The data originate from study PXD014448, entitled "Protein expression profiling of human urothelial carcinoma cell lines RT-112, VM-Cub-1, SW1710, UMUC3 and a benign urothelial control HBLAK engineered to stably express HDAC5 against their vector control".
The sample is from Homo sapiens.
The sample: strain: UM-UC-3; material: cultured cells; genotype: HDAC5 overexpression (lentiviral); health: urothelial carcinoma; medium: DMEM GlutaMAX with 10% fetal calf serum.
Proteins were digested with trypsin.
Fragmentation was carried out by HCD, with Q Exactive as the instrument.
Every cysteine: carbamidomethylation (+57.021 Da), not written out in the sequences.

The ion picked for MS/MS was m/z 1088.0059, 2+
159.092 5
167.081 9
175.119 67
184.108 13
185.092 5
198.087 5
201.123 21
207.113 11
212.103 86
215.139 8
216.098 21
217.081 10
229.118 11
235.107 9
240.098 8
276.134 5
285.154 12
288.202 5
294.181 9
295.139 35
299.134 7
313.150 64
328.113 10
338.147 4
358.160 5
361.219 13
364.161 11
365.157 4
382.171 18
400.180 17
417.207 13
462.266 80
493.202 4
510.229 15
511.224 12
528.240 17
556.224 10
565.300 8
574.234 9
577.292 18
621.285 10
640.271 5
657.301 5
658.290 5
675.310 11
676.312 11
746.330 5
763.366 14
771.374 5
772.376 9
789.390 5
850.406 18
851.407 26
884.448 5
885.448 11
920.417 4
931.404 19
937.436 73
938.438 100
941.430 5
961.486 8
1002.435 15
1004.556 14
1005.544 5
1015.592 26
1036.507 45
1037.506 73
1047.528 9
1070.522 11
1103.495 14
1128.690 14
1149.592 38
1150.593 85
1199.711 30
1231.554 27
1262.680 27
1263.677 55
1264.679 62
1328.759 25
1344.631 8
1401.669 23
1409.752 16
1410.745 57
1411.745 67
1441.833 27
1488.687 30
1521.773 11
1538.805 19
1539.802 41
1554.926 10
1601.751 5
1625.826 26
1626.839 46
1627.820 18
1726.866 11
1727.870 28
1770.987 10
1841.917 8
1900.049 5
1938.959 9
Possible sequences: {"DIEDTLSGIQTAGCGSTFFR": "90%"}
Molecular formula: C92H143N25O34S | Precursor error: +1.0 ppm | Share of listed intensity explained: 13% | Backbone bonds with an ion: 11 of 19 | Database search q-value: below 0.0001 | Organism: Homo sapiens | Observed mass: 2173.997 Da | Order taken from the database: D1-I2, D4-T5, G13-F19
Peak identities:
- y1, 175.12
- y8, 931.40
- y9, 1002.44
- y10, 1103.50
- y11, 1231.55
- y12, 1344.63
- y13, 1401.67
- y14, 1488.69
- y15, 1601.75
- b2, 229.12
- b3, 358.16
- b5, 574.23
- b5-H2O, 556.22
- a2, 201.12